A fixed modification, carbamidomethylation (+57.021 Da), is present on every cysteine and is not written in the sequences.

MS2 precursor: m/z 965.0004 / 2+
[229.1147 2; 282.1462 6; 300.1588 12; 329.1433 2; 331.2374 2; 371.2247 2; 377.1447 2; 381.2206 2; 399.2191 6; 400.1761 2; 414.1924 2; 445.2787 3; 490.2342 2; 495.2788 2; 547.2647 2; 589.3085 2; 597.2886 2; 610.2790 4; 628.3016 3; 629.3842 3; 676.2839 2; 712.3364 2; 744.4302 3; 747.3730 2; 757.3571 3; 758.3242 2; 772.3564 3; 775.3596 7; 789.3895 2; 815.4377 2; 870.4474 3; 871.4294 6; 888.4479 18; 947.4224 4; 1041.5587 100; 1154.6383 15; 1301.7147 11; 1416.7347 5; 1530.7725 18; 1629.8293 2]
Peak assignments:
331.2374 → y3+ +AIK
445.2787 → y4+ +N
744.4302 → y7+ +DAI
1041.5587 → y10+ +PAE
1154.6383 → y11+ +L
1301.7147 → y12+ +F
1416.7347 → y13+ +D
1530.7725 → y14+ +N
1629.8293 → y15+ +V
815.4377 → y15++
229.1147 → b2+ +EV
300.1588 → b3+ +A
399.2191 → b4+ +V
628.3016 → b6+ +ND
775.3596 → b7+ +F
888.4479 → b8+ +L
282.1462 → b3-H2O+
381.2206 → b4-H2O+
610.2790 → b6-H2O+
757.3571 → b7-H2O+
758.3242 → b7-NH3+
870.4474 → b8-H2O+
871.4294 → b8-NH3+
747.3730 → a7+
329.1433 → internal VND
377.1447 → internal NDF
490.2342 → internal NDFL
597.2886 → internal PAEDAI
Potential peptides: {"EVAVNDFLPAEDAINAIK": "99%"}
Molecular formula: C86H137N21O29
Cleavages seen: 10 of 17

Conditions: Recorded for this sample: organism: Hordeum vulgare; strain: Golden Promise; material: embryo; extract: phosphopeptide enrichment (HAMMOC, titania). The protein sample was treated with trypsin for digestion. The instrument in this experiment was TripleTOF 5600.